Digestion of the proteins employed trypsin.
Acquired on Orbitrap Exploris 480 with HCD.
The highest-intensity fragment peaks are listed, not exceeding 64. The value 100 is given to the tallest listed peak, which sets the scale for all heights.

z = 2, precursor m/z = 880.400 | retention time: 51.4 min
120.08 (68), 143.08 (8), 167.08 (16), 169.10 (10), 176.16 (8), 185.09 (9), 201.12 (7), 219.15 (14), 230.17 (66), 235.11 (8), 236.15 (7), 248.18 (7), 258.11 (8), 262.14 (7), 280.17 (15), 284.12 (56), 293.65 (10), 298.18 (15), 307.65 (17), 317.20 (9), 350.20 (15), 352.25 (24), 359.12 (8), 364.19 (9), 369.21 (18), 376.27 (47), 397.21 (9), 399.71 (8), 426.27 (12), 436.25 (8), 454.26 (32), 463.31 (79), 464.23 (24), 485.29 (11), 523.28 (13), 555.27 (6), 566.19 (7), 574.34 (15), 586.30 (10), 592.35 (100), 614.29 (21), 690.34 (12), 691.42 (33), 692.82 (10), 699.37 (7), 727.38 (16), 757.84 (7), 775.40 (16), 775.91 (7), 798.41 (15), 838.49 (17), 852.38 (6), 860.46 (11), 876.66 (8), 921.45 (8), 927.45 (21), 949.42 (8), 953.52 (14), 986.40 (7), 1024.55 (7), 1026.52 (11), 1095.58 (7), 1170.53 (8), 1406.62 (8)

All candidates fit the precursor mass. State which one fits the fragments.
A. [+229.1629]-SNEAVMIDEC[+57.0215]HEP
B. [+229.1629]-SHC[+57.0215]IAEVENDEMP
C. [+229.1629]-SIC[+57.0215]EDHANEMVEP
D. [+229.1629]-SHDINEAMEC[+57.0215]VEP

B: [+229.1629]-SHC[+57.0215]IAEVENDEMP.

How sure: 90%
Identified fragments: 230.17: whole tag, 317.20: b1+, 426.27: a2+, 436.25: b2-H2O+, 454.26: b2+, 464.23: b6++, 586.30: a3+, 614.29: b3+, 692.82: b10++, 727.38: b4+, 798.41: b5+, 927.45: b6+, 1026.52: b7+